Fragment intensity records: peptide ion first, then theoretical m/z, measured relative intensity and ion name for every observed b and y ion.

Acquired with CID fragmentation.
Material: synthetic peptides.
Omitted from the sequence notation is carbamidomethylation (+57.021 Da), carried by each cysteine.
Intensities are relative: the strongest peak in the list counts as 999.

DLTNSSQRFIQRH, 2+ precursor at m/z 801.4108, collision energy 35
229.118 3 b2
312.178 17 y2
330.166 8 b3
440.236 18 y3
444.209 5 b4
492.778 12 y7²⁺
525.254 8 b9²⁺
531.241 16 b5
536.294 25 y8²⁺
553.320 25 y4
579.810 19 y9²⁺
618.273 29 b6
687.355 59 y11²⁺
700.389 51 y5
723.876 573 b12²⁺
743.897 999 y12²⁺
746.332 33 b7
856.490 4 y6
902.433 31 b8
984.549 7 y7
1049.501 31 b9
1071.581 5 y8
1158.613 7 y9
1162.585 59 b10
1272.656 6 y10
1290.644 58 b11
1373.703 1 y11
1446.745 24 b12

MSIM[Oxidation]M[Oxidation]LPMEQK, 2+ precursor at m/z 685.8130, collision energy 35
219.080 10 b2
275.171 66 y2
332.164 27 b3
373.199 3 y6²⁺
404.214 115 y3
479.199 72 b4
520.235 179 y8²⁺
535.254 56 y4
576.777 442 y9²⁺
620.293 174 y10²⁺
626.235 59 b5
632.307 999 y5
739.319 237 b6
745.391 206 y6
836.371 30 b7
892.427 207 y7
967.412 128 b8
1039.462 255 y8
1096.455 153 b9
1152.546 39 y9
1224.513 95 b10
1239.578 15 y10

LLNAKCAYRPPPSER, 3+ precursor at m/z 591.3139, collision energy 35
175.119 32 y1
196.100 3 y3²⁺
227.175 48 b2
270.679 2 b5²⁺
293.153 10 y5²⁺
304.162 4 y2
341.218 57 b3
341.680 57 y6²⁺
386.213 14 b7²⁺
391.194 18 y3
412.255 56 b4
419.730 32 y7²⁺
488.246 22 y4
501.262 50 y8²⁺
536.780 83 y9²⁺
540.350 32 b5
545.795 275 b9²⁺
585.299 307 y5
594.321 1 b10²⁺
616.796 348 y10²⁺
642.848 19 b11²⁺
680.843 301 y11²⁺
682.352 263 y6
691.374 19 b12²⁺
700.381 32 b6
716.362 309 y12²⁺
734.890 35 b13²⁺
771.418 10 b7
773.383 999 y13²⁺
799.411 209 b14²⁺
829.925 46 y14²⁺
838.453 10 y7
934.482 7 b8
1001.516 2 y8
1072.553 4 y9
1090.583 13 b9
1187.635 7 b10